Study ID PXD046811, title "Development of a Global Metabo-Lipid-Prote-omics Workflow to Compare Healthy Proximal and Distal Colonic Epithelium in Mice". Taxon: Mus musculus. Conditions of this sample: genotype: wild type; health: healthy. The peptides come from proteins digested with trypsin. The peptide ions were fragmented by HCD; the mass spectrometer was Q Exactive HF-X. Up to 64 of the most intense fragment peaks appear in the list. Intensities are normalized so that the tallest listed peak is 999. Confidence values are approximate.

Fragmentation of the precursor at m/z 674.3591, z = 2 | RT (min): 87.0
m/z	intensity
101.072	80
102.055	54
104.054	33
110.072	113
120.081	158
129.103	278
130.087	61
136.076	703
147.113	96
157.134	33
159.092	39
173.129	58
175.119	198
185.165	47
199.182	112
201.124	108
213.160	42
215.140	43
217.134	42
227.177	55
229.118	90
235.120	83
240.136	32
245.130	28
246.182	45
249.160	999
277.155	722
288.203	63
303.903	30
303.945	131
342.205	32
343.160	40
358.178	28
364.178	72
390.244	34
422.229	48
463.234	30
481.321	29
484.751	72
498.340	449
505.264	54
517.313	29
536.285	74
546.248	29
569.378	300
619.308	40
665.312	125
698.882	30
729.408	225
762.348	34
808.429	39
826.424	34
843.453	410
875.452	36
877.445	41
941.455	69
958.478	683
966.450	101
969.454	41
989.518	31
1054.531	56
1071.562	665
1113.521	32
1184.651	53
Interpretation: YLLDNC(cam)APLLR
Confidence in the match: very strong
PTMs: carbamidomethylation on C6 | Chemical formula: C60H98N16O17S | Theoretical neutral mass: 1346.7017 Da | Matched intensity: 73% | Backbone bonds with an ion: 9 of 10 | Species: Mus musculus | Neutral mass: 1346.704 Da
Assignments:
  175.119 y1
  288.203 y2
  498.340 y4
  569.378 y5
  729.408 y6
  843.453 y7
  422.229 y7²⁺
  958.478 y8
  1071.562 y9
  536.285 y9²⁺
  1184.651 y10
  277.155 b2
  505.264 b4
  619.308 b5
  826.424 y7-NH3
  941.455 y8-NH3
  1054.531 y9-NH3
  249.160 a2
  199.182 LL-CO internal
  201.124 LD-CO internal
  227.177 LL internal
  229.118 LD internal
  342.205 LLD internal
  343.160 LDN internal
  136.076 imm Y